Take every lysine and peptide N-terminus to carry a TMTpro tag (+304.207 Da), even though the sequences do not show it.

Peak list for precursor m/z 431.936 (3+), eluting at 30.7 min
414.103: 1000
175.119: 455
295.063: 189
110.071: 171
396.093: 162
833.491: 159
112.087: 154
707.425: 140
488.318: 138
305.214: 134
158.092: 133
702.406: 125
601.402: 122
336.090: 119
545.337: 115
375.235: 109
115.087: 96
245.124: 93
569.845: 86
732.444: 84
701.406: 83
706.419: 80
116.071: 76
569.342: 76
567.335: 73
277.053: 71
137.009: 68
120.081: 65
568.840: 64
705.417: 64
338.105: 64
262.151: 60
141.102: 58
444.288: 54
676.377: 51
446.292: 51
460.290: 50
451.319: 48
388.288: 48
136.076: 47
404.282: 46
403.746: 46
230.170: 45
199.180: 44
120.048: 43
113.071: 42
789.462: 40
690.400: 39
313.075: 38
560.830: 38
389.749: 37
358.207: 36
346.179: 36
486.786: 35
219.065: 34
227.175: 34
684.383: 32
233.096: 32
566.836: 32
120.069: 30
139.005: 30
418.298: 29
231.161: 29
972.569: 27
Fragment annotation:
* 175.119 = y1+ +R
* 262.151 = y2+ +S
* 375.235 = y3+ +L
* 488.318 = y4+ +L
* 601.402 = y5+ +L
* 732.444 = y6+ +M
* 833.491 = y7+ +T
* 231.161 = b1++ +R
* 403.746 = b4++ +TML
* 460.290 = b5++ +L
* 158.092 = y1-NH3+
* 245.124 = y2-NH3+
* 358.207 = y3-NH3+
* 545.337 = b2-NH3+
* 676.377 = b3-NH3+
* 789.462 = b4-NH3+
* 346.179 = int(TML)
* 112.087 = immonium R-NH3
* 305.214 = whole tag
Top candidate: RTMLLLSR (prob. 99%)
Modified residues: only the fixed ones; Theoretical neutral mass: 1292.7923 Da; Explained intensity: 35%; Protein match: Double-stranded RNA-specific adenosine deaminase (ADAR, P55265); Position in protein: 817-824; Organism: Homo sapiens; Neutral mass: 1292.786 Da; Order taken from the database: none

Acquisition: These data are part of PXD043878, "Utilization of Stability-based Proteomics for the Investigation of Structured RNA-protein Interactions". The sample was prepared from Homo sapiens. Experimental condition: strain: LNCaP; material: nuclear lysate. Proteolysis: trypsin. Tandem mass spectra were obtained on Orbitrap Exploris 480 by means of HCD fragmentation.